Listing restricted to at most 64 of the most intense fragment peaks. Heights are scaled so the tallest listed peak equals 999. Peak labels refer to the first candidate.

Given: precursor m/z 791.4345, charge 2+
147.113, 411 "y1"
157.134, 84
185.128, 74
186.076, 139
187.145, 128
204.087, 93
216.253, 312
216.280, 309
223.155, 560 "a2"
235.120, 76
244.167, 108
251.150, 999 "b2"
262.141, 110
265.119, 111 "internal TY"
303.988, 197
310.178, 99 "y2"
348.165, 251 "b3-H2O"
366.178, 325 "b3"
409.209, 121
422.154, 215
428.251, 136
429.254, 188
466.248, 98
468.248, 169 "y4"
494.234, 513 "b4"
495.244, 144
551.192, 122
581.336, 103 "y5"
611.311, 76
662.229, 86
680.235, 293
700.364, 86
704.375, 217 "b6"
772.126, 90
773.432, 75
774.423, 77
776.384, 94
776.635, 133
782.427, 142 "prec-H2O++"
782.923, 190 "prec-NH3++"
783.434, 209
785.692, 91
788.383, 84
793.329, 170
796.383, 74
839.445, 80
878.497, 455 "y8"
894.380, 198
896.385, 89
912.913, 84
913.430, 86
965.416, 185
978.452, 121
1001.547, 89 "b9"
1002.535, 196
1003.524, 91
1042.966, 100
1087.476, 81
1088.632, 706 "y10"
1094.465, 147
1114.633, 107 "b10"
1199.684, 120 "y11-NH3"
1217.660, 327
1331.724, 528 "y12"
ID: HLDQPLPTVIGTYK
Confidence: 99%
Mods: none; Cleavages seen: 8 of 13; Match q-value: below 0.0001; From protein: p125 (XPC, E1BDJ1); Location: 621-634; Taxon: Bos taurus; Residues the ladder does not order: H1-L2, P5-L6, P7-V9, G11-T12

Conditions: The material is from Bos taurus. Sample conditions: material: testes parenchyma. enzyme=trypsin. Acquired on Q Exactive with HCD.